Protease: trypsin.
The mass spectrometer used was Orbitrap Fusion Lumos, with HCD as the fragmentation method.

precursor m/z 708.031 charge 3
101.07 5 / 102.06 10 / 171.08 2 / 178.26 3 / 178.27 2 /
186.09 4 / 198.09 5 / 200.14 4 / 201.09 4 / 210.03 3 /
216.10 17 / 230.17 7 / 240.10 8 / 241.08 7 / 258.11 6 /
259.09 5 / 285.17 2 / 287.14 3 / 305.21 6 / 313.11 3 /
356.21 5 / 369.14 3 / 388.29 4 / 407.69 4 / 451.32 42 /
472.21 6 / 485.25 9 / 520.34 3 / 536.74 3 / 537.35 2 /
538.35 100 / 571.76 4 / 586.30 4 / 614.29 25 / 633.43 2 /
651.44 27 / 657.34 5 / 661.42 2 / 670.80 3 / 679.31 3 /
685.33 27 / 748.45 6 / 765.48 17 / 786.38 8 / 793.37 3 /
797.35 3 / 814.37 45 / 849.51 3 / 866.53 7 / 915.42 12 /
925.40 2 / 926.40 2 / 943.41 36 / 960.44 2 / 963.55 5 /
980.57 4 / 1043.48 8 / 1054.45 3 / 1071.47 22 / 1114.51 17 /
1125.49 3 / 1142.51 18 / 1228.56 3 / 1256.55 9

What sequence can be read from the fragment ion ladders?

With a charge of 3+, the precursor at m/z 708.031 amounts to 2121.071 Da as a neutral molecule.

Reading the y ions from the C-terminus, with water plus a proton (19.018) as the start:
y1 451.32: +432.30 = K(+304.21)
y2 538.35: +87.03 = S
y3 651.44: +113.09 = L/I
y4 765.48: +114.04 = N
y5 866.53: +101.05 = T
y6 980.57: +114.04 = N
How far from the last y ion to MH+? 1141.51 = a gap that this step does not resolve

Starting from a proton (1.007), the b series reads from the N-terminus:
b2 285.17: +284.16 = a mass that would fit Q + R
b3 356.21: +71.04 = A
b4 485.25: +129.04 = E
b5 614.29: +129.04 = E
b6 685.33: +71.04 = A
b7 814.37: +129.04 = E
b8 943.41: +129.04 = E
b9 1071.47: +128.06 = Q
b10 1142.51: +71.04 = A
b11 1256.55: +114.04 = N

That gives (284.16 Da)AEEAEEQANTNLSK[TMTpro]; these steps do not settle the rest. L is written for L/I.

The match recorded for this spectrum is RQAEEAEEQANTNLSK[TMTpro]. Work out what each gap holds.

Gap 284.16 -> RQ (284.160)
The peptide's calculated mass is 2121.062 Da.

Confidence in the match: 0.99
What each peak is:
m/z 101.07: imm(Q)
m/z 102.06: imm(E)
m/z 186.09: int AN
m/z 198.09: int NT-H2O
m/z 201.09: int AE
m/z 216.10: int NT
m/z 240.10: int EQ-H2O
m/z 241.08: int EE-H2O
m/z 258.11: int EQ
m/z 259.09: int EE
m/z 285.17: b2
m/z 287.14: int ANT
m/z 305.21: tag ion
m/z 356.21: b3
m/z 407.69: b7²⁺
m/z 451.32: y1
m/z 472.21: b8²⁺
m/z 485.25: b4
m/z 520.34: y2-H2O
m/z 538.35: y2
m/z 571.76: b10²⁺
m/z 586.30: a5
m/z 614.29: b5
m/z 633.43: y3-H2O
m/z 651.44: y3
m/z 670.80: b12-NH3²⁺
m/z 679.31: b12²⁺
m/z 685.33: b6
m/z 748.45: y4-NH3
m/z 765.48: y4
m/z 786.38: a7
m/z 797.35: b7-NH3
m/z 814.37: b7
m/z 849.51: y5-NH3
m/z 866.53: y5
m/z 915.42: a8
m/z 925.40: b8-H2O
m/z 926.40: b8-NH3
m/z 943.41: b8
m/z 963.55: y6-NH3
m/z 980.57: y6
m/z 1043.48: a9
m/z 1054.45: b9-NH3
m/z 1071.47: b9
m/z 1114.51: a10
m/z 1125.49: b10-NH3
m/z 1142.51: b10
m/z 1228.56: a11
m/z 1256.55: b11